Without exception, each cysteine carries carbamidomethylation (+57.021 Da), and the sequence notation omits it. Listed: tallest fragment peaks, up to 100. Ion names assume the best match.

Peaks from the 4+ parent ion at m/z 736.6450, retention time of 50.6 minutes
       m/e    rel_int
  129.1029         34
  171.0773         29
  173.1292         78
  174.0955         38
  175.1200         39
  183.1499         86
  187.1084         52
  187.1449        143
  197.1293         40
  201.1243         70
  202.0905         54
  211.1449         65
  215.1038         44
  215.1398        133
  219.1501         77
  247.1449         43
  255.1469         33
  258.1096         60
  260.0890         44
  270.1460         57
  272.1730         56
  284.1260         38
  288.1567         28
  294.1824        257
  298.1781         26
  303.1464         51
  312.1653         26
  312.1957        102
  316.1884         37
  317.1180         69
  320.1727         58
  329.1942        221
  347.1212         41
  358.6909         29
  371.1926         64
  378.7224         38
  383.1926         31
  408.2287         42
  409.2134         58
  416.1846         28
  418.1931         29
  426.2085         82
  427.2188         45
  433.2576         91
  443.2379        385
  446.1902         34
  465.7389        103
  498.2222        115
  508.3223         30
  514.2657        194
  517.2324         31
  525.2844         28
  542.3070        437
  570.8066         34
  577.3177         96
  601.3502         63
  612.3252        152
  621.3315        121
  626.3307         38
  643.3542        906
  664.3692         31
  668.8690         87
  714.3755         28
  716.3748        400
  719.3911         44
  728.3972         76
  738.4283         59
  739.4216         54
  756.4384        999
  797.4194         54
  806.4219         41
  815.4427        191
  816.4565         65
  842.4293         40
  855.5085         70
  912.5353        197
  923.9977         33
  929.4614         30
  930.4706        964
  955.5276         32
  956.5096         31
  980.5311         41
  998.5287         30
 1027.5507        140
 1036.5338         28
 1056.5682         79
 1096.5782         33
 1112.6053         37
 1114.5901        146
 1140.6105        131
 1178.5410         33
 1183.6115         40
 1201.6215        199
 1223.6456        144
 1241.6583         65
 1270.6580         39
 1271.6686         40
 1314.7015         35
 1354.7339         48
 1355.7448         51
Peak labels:
- y1, 175.12
- y2, 272.17
- y3, 329.19
- y4, 443.24
- y5, 542.31
- y6, 643.35
- y7, 756.44
- y7++, 378.72
- y8, 855.51
- y9, 912.54
- y10, 1027.55
- y11, 1114.59
- y12, 1201.62
- y13, 1314.70
- b2, 320.17
- b3, 433.26
- b5, 601.35
- b6, 716.37
- b6++, 358.69
- b7, 815.44
- b7++, 408.23
- b8, 930.47
- b8++, 465.74
- b9++, 514.27
- b10, 1140.61
- b10++, 570.81
- b11, 1241.66
- b11++, 621.33
- b12, 1354.73
- b13++, 728.40
- y2-NH3, 255.15
- y3-NH3, 312.17
- y4-NH3, 426.21
- y5-NH3, 525.28
- y6-NH3, 626.33
- y7-H2O, 738.43
- y11-H2O, 1096.58
- y12-H2O, 1183.61
- b2-NH3, 303.15
- b11-H2O, 1223.65
- b11-H2O++, 612.33
- b12-H2O++, 668.87
- b13-H2O++, 719.39
- b15-H2O++, 806.42
- internal-SL-CO, 173.13
- internal-IP-CO, 183.15
- internal-DV-CO, 187.11
- internal-LT-CO, 187.14
- internal-LT-H2O, 197.13
- internal-SL, 201.12
- internal-IP, 211.14
- internal-DV, 215.10
- internal-LT, 215.14
- internal-SDG, 260.09
- internal-SSL-H2O, 270.15
- internal-PAD, 284.13
- internal-SSL, 288.16
- internal-TIT-H2O, 298.18
- internal-TIT, 316.19
- internal-SSDG, 347.12
- internal-PADV, 383.19
- internal-DPLT, 427.22
- internal-PADVD, 498.22
- b12 isotope, 1355.74
Best hit: YRIPADVDPLTITSSLSSDGVLTVNGPR
Match confidence: 99%
Mods: none
Calculated monoisotopic mass: 2942.5349 Da
Mass error: +5.4 ppm
From protein: Alpha-crystallin B chain (CRYAB, P02511)
Protein's organism: Homo sapiens
Order not shown by the fragments: Y1-R2, P4-A5

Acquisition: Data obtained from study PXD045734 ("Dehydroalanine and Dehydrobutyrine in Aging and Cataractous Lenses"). Organism of origin: Homo sapiens. Sample details: material: lens fiber cells; extract: urea-insoluble fraction; lens region: inner nucleus. The peptides result from digestion with trypsin. Fragment spectra were generated by HCD and measured on Q Exactive.